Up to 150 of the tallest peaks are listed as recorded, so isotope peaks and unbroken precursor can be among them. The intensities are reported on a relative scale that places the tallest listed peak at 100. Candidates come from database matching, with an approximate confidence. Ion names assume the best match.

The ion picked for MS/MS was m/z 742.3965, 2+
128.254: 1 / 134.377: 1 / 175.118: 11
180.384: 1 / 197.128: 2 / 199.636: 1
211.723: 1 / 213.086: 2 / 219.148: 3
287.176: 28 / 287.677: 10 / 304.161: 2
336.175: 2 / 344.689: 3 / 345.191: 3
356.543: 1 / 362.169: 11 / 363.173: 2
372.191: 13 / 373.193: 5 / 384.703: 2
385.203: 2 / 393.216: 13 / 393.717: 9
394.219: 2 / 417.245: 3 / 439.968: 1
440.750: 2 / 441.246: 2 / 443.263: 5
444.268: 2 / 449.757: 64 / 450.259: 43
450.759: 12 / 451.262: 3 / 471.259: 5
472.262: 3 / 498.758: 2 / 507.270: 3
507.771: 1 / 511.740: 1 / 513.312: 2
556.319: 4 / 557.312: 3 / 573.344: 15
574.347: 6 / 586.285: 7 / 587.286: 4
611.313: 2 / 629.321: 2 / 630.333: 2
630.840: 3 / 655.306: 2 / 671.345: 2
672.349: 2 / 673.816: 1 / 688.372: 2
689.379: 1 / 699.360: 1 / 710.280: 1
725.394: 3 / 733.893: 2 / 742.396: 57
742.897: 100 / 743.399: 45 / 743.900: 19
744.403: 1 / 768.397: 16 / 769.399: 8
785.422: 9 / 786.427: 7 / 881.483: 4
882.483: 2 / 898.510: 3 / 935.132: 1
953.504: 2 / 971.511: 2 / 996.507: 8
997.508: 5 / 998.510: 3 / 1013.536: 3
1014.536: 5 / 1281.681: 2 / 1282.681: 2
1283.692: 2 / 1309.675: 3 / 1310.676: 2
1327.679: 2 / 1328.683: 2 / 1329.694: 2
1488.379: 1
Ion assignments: 175.118: y1 | 304.161: y2 | 573.344: y4 | 688.372: y5 | 785.422: y6 | 393.216: y6++ | 898.510: y7 | 449.757: y7++ | 1013.536: y8 | 507.270: y8++ | 630.333: y10++ | 372.191: b3 | 471.259: b4 | 586.285: b5 | 1309.675: b11 | 556.319: y4-NH3 | 671.345: y5-NH3 | 768.397: y6-NH3 | 384.703: y6-NH3++ | 881.483: y7-NH3 | 440.750: y7-H2O++ | 441.246: y7-NH3++ | 996.507: y8-NH3 | 498.758: y8-NH3++ | 197.128: a2 | 443.263: a4 | 1281.681: a11 | 742.396: prec++ | 213.086: PD internal | 362.169: FVD internal | 611.313: PDIRE internal | 363.173: FVD internal M+1 | 373.193: b3 M+1 | 385.203: y6-NH3++ M+1 | 393.717: y6++ M+1 | 394.219: y6++ M+2 | 444.268: a4 M+1 | 450.259: y7++ M+1 | 450.759: y7++ M+2 | 451.262: y7++ M+3 | 507.771: y8++ M+1 | 574.347: y4 M+1 | 587.286: b5 M+1 | 672.349: y5-NH3 M+1 | 689.379: y5 M+1 | 742.897: prec++ M+1 | 743.399: prec++ M+2 | 743.900: prec++ M+3 | 769.399: y6-NH3 M+1 | 786.427: y6 M+1 | 882.483: y7-NH3 M+1 | 997.508: y8-NH3 M+1 | 998.510: y8-NH3 M+2 | 1282.681: a11 M+1 | 1283.692: a11 M+2 | 1310.676: b11 M+1
Best match: [Gln->pyro-Glu]-QIFVDLPDIRER - 0.98
PTMs: cyclisation to pyroglutamate on the N-terminus; Formula: C67H106N18O20; Error: -3.1 ppm; Protein: ATP-dependent zinc metalloprotease FtsH (ftsH, A5FGN4); Protein positions: 357-368; Protein's organism: Flavobacterium johnsoniae; Order taken from the database: Q1-I2, I9-R10

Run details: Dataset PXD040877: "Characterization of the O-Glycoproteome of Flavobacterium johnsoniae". The sample was prepared from Flavobacterium johnsoniae UW101. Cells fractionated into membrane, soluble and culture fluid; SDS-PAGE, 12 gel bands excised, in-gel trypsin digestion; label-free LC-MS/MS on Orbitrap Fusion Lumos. Sample details: strain: UW101; extract: SDS-PAGE gel bands, trypsin digest. Proteolysis: trypsin. The experiment used Orbitrap Fusion Lumos as its mass spectrometer.